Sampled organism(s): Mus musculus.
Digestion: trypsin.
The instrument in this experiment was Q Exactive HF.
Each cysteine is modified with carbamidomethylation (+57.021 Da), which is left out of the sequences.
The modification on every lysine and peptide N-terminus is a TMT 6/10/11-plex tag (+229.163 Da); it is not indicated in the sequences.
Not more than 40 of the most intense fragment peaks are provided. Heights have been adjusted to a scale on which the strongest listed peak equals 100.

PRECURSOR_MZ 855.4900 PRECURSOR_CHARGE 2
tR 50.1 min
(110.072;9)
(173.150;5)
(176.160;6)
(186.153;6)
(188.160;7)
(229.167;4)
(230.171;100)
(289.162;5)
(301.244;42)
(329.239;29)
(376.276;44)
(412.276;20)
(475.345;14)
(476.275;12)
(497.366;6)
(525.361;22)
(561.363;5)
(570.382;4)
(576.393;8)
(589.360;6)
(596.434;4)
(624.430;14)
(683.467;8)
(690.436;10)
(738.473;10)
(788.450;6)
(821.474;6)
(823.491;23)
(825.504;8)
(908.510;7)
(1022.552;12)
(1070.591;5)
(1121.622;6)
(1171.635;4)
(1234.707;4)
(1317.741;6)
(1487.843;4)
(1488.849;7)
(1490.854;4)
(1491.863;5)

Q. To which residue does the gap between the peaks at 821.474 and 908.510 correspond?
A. They sit 87.036 apart, and that matches serine (S) (residue mass 87.032).

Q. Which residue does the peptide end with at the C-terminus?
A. K, lysine.

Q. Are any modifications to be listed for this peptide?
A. Yes: oxidation on M2.

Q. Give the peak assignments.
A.
376.276: y1
475.345: y2
576.393: y3
690.436: y4
821.474: y5
908.510: y6
1022.552: y7
1121.622: y8
1234.707: y9
329.239: b1
476.275: b2
589.360: b3
1317.741: y10-CH4SO
412.276: b2-CH4SO
525.361: b3-CH4SO
624.430: b4-CH4SO
738.473: b5-CH4SO
825.504: b6-CH4SO
1070.591: b8-CH4SO
1171.635: b9-CH4SO
301.244: a1
561.363: a3
823.491: precursor-CH4SO^2
230.171: tag ion

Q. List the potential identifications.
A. VM(+15.99)LVNSMNTVK
Chance of being right: 0.99

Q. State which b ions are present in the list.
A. b1, b2 and b3.

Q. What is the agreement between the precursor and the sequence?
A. The computed m/z is 855.4883; the error is therefore +1.9 ppm.